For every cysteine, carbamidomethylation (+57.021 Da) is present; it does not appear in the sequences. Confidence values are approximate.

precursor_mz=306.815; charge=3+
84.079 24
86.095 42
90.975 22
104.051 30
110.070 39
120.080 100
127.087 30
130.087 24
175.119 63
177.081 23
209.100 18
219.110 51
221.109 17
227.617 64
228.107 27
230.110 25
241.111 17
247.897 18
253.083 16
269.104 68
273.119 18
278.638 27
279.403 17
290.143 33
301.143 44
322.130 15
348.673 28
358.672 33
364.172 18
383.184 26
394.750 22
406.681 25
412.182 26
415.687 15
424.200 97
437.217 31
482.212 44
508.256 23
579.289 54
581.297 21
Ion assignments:
m/z 175.119: y1 +R
m/z 290.143: y2 +D
m/z 437.217: y3 +F
m/z 219.110: y3²⁺
m/z 508.256: y4 +A
m/z 579.289: y5 +A
m/z 358.672: y6²⁺ +H
m/z 424.200: y7²⁺ +M
m/z 482.212: b5
m/z 273.119: y2-NH3
m/z 415.687: y7-NH3²⁺
m/z 322.130: b3-H2O
m/z 301.143: prec-NH3³⁺
m/z 241.111: internal MH-CO
m/z 269.104: internal MH
m/z 104.051: immonium M
m/z 110.070: immonium H
m/z 120.080: immonium F
Assignment: AMHAAFDR
Posterior probability: 0.99
Mods: none | Molecular formula: C39H59N13O11S | Calculated mass: 917.4178 Da | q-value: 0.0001 | Protein: Ribulose bisphosphate carboxylase (rbcL, I3R375) | Position in protein: 285-292 | Neutral mass: 917.423 Da | Residues whose order the peaks leave open: none

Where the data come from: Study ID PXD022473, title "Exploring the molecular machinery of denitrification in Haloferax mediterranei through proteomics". Species of origin: Haloferax mediterranei ATCC 33500. Sample details: strain: R-4 (ATCC 33500); material: membrane fraction (detergent micelles); genotype: wild type; treatment: anaerobic with 50 mM nitrate (denitrifying); time: 6 days anaerobic incubation; medium: 20% salt water with 0.5% yeast extract; extract: Triton X-100 solubilised membrane proteins; method: reversed-phase peptide LC, positive ESI QTOF, Auto MS/MS. Cleaved with trypsin. Fragmentation used: CID.